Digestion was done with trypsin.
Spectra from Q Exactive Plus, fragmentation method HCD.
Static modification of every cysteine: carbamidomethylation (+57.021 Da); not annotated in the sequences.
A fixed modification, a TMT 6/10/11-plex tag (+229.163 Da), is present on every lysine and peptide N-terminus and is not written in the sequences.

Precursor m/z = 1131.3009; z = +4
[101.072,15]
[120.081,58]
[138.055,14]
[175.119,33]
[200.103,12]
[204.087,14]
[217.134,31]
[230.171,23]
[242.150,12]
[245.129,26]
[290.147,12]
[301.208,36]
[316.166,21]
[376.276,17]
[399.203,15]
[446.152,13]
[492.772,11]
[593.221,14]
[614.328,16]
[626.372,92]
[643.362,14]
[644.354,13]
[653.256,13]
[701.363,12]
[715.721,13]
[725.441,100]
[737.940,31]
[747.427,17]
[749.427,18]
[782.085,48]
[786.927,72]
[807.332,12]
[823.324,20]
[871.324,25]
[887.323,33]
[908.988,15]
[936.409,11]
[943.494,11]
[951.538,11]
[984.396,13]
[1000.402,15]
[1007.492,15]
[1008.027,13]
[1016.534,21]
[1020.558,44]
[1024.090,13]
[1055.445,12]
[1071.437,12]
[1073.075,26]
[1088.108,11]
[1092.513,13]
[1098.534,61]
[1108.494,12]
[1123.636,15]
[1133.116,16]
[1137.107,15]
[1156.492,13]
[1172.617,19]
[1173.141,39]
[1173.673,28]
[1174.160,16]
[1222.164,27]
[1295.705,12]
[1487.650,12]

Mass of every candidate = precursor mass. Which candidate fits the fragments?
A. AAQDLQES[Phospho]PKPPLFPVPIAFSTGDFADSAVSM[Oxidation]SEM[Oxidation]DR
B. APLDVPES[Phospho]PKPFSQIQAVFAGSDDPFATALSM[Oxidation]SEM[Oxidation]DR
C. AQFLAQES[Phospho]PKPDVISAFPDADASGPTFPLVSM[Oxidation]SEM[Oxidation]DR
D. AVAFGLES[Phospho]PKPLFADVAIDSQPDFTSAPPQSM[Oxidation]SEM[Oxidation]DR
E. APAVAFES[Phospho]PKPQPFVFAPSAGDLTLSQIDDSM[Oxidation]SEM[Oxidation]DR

Answer: B
Ion types: b and y; matched: 5 for A, 18 for B, 6 for C, 5 for D and 5 for E.

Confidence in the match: 99%
Marked peaks:
175.119 y1+ +R
290.147 y2+ +D
653.256 y5+ +SEM[Oxidation]
887.323 y7+ +SM[Oxidation]
1000.402 y8+ +L
1071.437 y9+ +A
1487.650 y13+
301.208 b1+ +A
626.372 b4+ +PLD
725.441 b5+ +V
951.538 b7+ +PE
786.927 b10++ +S[Phospho]PK
908.988 b12++ +PF
1016.534 b14++ +SQ
1073.075 b15++ +I
1137.107 b16++ +Q
1172.617 b17++ +A
1222.164 b18++ +V
823.324 y7-CH4SO+
936.409 y8-CH4SO+
1108.494 y10-CH4SO+
1020.558 b8-H3PO4+
737.940 b10-H3PO4++
943.494 b13-H2O++
1008.027 b14-NH3++
1024.090 b15-H3PO4++
1088.108 b16-H3PO4++
1123.636 b17-H3PO4++
200.103 internal-QA
217.134 internal-PF-CO
242.150 internal-QI
245.129 internal-PF
316.166 internal-PFA
701.363 internal-PFSQIQ
101.072 immonium Q
120.081 immonium F
230.171 tag ion